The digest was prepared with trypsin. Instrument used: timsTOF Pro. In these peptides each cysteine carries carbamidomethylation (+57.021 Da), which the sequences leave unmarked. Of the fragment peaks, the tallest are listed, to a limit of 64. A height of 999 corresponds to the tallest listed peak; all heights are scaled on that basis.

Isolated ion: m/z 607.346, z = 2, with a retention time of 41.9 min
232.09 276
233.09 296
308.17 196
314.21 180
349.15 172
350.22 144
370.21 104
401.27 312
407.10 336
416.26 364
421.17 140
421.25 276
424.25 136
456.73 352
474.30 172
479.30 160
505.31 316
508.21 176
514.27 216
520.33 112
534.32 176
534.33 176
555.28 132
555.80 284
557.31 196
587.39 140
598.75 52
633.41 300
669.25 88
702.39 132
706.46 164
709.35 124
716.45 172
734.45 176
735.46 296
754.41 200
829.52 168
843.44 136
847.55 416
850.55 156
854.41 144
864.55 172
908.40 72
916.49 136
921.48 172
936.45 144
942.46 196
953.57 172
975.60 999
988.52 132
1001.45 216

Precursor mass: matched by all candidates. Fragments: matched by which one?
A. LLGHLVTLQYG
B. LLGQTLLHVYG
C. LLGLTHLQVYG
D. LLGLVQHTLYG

Best fit: A
Matched ions (b and y): 6 for A, 1 for B, 1 for C and 1 for D.

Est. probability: 0.98
Peak labels: b4 (421.25), b5 (534.33), b6 (633.41), b7 (734.45), b8 (847.55), b9 (975.60), b7-H2O (716.45), b8-H2O (829.52), b9-H2O^2+ (479.30), a7 (706.46), internal LGH (308.17), internal LVT (314.21), internal HLV (350.22)